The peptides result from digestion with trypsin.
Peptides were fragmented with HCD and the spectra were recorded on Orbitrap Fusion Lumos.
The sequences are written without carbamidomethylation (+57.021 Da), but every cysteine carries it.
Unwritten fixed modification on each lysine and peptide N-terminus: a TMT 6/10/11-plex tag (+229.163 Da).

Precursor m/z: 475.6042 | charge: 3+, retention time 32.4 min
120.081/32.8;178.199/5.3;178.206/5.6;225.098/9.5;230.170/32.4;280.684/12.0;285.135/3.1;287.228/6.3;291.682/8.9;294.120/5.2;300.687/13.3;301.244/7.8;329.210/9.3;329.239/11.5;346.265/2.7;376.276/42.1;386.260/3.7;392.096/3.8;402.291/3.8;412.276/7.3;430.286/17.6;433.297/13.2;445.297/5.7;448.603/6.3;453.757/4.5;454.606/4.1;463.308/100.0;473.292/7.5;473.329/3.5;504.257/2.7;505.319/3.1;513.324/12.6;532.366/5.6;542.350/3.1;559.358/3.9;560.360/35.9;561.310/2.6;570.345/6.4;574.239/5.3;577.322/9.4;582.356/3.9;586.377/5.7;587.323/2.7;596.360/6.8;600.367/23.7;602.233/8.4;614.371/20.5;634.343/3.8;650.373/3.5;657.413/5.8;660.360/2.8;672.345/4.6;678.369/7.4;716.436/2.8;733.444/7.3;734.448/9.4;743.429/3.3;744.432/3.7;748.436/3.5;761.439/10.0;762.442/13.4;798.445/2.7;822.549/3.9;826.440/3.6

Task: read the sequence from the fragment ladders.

The uncharged mass of the precursor at m/z 475.6042 (3+) is 1423.791 Da.

y ladder (C-terminus first), start = water + proton (19.018):
y1 376.276: +357.258 = K(+229.16)
y2 463.308: +87.032 = S
y3 600.367: +137.059 = H
MH+ exceeds the last y ion by 824.43, corresponding to a gap that this step does not resolve

From a start of one proton (1.007), the b ions read from the N-terminal end:
b1 329.239: +328.232 = V with the terminal +229.16
b2 430.286: +101.047 = T
b3 577.322: +147.036 = M(+15.99)
b4 678.369: +101.047 = T

Between the cleavages of b 678.369 and y 600.367, by the precursor mass: 147.07 = F

Spectrum assigned to VTM[+15.9949]TFHSK (calc. 1423.790 Da).

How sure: high
Assignments: 120.081 (imm F), 225.098 (internal HS), 230.170 (cleaved tag), 285.135 (internal FH), 291.682 (y_3-H2O++), 300.687 (y_3++), 301.244 (a_1), 329.239 (b_1), 376.276 (y_1), 402.291 (a_2), 412.276 (b_2-H2O), 430.286 (b_2), 445.297 (y_2-H2O), 463.308 (y_2), 513.324 (b_3-CH4SO), 577.322 (b_3), 582.356 (y_3-H2O), 600.367 (y_3), 614.371 (b_4-CH4SO), 650.373 (a_4), 660.360 (b_4-H2O), 678.369 (b_4), 761.439 (b_5-CH4SO)